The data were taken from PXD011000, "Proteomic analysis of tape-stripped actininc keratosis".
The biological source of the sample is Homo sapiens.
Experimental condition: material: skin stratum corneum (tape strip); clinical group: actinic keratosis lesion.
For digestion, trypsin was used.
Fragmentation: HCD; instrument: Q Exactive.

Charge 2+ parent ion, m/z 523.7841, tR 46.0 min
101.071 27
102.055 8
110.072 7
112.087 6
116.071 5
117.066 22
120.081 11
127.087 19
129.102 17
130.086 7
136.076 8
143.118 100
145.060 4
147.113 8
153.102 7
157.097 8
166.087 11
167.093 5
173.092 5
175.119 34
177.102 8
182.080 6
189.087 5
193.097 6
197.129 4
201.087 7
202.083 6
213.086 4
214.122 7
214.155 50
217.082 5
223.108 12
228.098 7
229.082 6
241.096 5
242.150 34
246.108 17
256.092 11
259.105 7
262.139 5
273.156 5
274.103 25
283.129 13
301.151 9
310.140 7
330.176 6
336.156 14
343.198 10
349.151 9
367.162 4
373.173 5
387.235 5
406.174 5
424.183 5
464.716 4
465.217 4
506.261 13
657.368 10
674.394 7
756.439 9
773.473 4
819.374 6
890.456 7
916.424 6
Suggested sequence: [+57.0215]-SEVTELRR
Est. probability: 85%
Other contenders: anything else 15%
Modified residues: carbamidomethylation on the N-terminus; Molecular formula: C42H75N15O16; Mass error: +1.9 ppm; Matched intensity: 22%; Bonds covered: 4 of 7
Marked peaks:
101.071 27 none
102.055 8 imm E
110.072 7 none
112.087 6 imm R-17
116.071 5 none
117.066 22 a1
120.081 11 none
127.087 19 none
129.102 17 none
130.086 7 none
136.076 8 none
143.118 100 none
145.060 4 b1
147.113 8 none
153.102 7 none
157.097 8 none
166.087 11 none
167.093 5 none
173.092 5 none
175.119 34 y1
177.102 8 none
182.080 6 none
189.087 5 none
193.097 6 none
197.129 4 none
201.087 7 none
202.083 6 none
213.086 4 none
214.122 7 none
214.155 50 none
217.082 5 none
223.108 12 none
228.098 7 none
229.082 6 none
241.096 5 none
242.150 34 none
246.108 17 a2
256.092 11 b2-18
259.105 7 none
262.139 5 none
273.156 5 none
274.103 25 b2
283.129 13 none
301.151 9 none
310.140 7 none
330.176 6 none
336.156 14 none
343.198 10 none
349.151 9 none
367.162 4 none
373.173 5 b3
387.235 5 y6(2+)
406.174 5 none
424.183 5 none
464.716 4 none
465.217 4 none
506.261 13 none
657.368 10 y5-17
674.394 7 y5
756.439 9 y6-17
773.473 4 none
819.374 6 none
890.456 7 none
916.424 6 none